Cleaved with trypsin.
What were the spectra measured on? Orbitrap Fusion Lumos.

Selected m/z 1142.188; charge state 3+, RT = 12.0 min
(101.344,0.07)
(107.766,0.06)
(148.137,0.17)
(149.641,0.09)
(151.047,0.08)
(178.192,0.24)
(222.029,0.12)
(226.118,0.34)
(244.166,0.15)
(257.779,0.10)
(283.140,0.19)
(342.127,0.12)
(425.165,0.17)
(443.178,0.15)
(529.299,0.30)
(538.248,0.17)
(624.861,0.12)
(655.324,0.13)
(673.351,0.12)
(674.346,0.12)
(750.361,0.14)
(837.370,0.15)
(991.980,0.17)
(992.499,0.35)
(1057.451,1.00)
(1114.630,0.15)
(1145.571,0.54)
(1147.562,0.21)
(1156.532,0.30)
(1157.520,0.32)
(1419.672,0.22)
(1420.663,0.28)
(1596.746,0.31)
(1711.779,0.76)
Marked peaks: none made
Leading candidate: unidentified